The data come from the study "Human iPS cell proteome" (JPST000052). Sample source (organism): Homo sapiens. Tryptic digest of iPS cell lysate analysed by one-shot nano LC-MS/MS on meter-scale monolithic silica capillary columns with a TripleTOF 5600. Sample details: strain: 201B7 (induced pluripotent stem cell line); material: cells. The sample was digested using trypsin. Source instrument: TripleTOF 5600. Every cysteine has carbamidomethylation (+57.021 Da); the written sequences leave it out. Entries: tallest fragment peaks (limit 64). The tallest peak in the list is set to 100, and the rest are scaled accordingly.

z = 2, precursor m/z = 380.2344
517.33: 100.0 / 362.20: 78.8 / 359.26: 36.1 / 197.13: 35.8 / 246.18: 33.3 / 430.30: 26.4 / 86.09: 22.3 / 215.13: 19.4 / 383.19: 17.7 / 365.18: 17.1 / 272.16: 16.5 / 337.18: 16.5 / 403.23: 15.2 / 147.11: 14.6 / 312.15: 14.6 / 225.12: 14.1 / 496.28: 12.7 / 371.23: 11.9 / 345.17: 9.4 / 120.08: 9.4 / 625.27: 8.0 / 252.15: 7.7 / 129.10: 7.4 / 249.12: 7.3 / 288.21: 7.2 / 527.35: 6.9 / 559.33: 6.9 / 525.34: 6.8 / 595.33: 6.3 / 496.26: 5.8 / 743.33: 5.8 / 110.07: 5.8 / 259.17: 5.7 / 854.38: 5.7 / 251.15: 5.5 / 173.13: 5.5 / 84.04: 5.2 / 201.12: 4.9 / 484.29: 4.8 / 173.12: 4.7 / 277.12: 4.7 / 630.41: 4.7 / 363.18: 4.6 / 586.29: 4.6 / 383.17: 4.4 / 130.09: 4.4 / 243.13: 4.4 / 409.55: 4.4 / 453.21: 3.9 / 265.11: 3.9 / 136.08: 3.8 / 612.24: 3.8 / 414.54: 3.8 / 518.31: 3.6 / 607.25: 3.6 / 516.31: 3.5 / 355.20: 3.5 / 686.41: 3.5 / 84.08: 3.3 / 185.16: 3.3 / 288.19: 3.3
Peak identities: y5 at 517.33 | y3 at 359.26 | y2 at 246.18 | y4 at 430.30 | Imm-L/I at 86.09 | a2 at 215.13 | b4-H2O at 383.19 | internal-LSA at 272.16 | y1 at 147.11 | b3-H2O at 312.15 | b2-H2O at 225.12 | b5-H2O at 496.28 | p-H2O++ at 371.23 | b6-H2O at 595.33 | y5++ at 259.17 | Imm-E-H2O at 84.04 | internal-LS at 201.12 | y6 at 630.41 | y1-NH3 at 130.09 | b2 at 243.13
Interpretation: ELSALVK, secure, 98%
Modified residues: none
Elemental formula: C34H62N8O11
Precursor mass error: +0.6 ppm
Share of listed intensity explained: 51%
Cleavages seen: 6 of 6
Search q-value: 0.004
Protein match: Protein SGT1 homolog (SUGT1, Q9Y2Z0)
Residues: 205-211
Neutral mass: 758.454 Da
Residues the ladder does not order: none